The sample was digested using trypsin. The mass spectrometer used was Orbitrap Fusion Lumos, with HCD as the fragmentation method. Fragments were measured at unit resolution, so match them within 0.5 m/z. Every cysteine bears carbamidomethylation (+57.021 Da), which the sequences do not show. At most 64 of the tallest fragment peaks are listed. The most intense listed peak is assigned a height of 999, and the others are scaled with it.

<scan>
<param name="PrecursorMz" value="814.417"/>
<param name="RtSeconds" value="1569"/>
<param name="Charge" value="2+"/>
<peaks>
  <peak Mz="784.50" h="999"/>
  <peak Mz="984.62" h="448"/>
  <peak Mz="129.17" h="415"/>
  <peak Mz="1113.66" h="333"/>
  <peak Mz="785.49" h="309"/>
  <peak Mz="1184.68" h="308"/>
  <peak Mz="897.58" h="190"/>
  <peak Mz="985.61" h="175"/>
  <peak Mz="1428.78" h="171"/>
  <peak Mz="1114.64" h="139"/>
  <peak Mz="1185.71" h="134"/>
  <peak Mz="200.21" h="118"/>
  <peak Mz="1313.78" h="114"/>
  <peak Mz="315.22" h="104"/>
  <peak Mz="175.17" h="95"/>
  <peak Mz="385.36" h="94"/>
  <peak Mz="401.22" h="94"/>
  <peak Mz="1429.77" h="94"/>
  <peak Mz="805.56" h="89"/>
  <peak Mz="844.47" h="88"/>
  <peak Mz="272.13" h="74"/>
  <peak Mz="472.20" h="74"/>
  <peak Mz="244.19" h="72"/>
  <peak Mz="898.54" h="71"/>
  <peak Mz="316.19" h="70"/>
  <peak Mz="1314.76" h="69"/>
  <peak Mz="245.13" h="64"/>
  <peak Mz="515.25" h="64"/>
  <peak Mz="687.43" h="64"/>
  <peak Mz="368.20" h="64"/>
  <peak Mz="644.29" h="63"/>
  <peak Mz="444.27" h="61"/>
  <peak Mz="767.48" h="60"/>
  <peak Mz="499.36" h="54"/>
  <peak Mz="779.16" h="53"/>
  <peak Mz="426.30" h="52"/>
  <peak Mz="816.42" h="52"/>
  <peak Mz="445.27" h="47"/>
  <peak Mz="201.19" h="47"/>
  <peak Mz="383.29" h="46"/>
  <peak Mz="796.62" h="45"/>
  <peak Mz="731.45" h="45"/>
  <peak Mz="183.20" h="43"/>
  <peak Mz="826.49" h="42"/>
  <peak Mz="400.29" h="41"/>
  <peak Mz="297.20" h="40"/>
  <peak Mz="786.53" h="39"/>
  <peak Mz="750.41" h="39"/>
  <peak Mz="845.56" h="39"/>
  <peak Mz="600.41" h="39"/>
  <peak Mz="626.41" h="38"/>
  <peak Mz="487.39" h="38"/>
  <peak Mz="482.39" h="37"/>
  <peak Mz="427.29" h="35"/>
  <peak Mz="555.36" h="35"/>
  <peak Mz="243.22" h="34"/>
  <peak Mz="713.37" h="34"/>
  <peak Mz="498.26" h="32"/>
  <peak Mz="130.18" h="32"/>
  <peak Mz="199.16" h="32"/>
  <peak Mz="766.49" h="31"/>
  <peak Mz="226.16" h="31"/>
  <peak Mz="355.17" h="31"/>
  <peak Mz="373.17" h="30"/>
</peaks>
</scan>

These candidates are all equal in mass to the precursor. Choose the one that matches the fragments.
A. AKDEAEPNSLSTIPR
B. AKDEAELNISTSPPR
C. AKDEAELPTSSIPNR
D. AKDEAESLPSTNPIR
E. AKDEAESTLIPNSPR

The answer is D. b and y ions matched: 15 for A, 13 for B, 14 for C, 20 for D and 16 for E.

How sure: 0.99
Marked peaks: 784.50 is y7, 984.62 is y9, 1113.66 is y10, 785.49 is y7 iso1, 1184.68 is y11, 897.58 is y8, 985.61 is y9 iso1, 1428.78 is y13, 1114.64 is y10 iso1, 1185.71 is y11 iso1, 200.21 is b2, 1313.78 is y12, 315.22 is b3, 175.17 is y1, 385.36 is y3, 1429.77 is y13 iso1, 805.56 is parent-H2O^2, 844.47 is b8, 898.54 is y8 iso1, 1314.76 is y12 iso1, 515.25 is b5, 687.43 is y6, 368.20 is y3-NH3, 644.29 is b6, 444.27 is b4, 767.48 is y7-NH3, 499.36 is y4, 779.16 is y14^2, 426.30 is b4-H2O, 731.45 is b7, 183.20 is b2-NH3, 826.49 is b8-H2O, 297.20 is b3-H2O, 845.56 is b8 iso1, 600.41 is y5, 626.41 is b6-H2O, 487.39 is a5, 482.39 is y4-NH3, 713.37 is b7-H2O, 498.26 is b5-NH3, 766.49 is y7-H2O